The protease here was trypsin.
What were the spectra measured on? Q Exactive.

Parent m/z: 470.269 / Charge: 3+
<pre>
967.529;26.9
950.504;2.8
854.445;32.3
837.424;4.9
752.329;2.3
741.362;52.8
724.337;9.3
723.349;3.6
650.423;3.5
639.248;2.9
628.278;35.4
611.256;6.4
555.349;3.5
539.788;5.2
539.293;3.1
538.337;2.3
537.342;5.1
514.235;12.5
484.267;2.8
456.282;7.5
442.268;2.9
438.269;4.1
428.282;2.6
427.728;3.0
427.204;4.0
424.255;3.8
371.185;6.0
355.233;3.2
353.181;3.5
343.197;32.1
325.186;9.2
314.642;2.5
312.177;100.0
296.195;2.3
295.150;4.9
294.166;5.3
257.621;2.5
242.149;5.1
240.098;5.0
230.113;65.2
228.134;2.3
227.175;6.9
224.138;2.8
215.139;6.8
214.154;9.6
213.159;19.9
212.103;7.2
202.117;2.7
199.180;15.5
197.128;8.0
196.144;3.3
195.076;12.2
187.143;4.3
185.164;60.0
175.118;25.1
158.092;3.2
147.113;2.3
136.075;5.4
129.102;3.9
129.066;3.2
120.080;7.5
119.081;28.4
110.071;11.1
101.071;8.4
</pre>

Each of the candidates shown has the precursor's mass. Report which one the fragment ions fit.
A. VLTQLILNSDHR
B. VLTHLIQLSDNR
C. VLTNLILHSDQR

The answer is A. Per candidate, the matched b and y ions number 16 for A, 2 for B and 2 for C.

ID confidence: 99%
Marked peaks:
y2: 312.18
internal TQ: 230.11
a2: 185.16
y6: 741.36
y5: 628.28
y7: 854.45
internal LTQ: 343.20
y8: 967.53
y1: 175.12
b2: 213.16
internal LI-CO: 199.18
y4: 514.24
imm H: 110.07
internal QL-CO: 214.15
y6-NH3: 724.34
internal LTQ-H2O: 325.19
imm Q: 101.07
internal LT-H2O: 197.13
internal LTQL: 456.28
internal TQ-H2O: 212.10
internal LI: 227.18
internal LT: 215.14
y5-NH3: 611.26
y6++: 371.19
y2-H2O: 294.17
y9-NH3++: 539.79
b5-H2O: 537.34
internal QL: 242.15
y7-NH3: 837.42
y2-NH3: 295.15
internal LT-CO: 187.14
y3: 427.20
b4-H2O: 424.26
y6-H2O: 723.35
b6-H2O: 650.42
b5: 555.35
y1-NH3: 158.09
internal QLI: 355.23
y9-H2O++: 539.29
y7++: 427.73
b4: 442.27
y8++: 484.27
y8-NH3: 950.50
internal TQ-CO: 202.12
y4++: 257.62
y5++: 314.64
b3-H2O: 296.20
internal LN: 228.13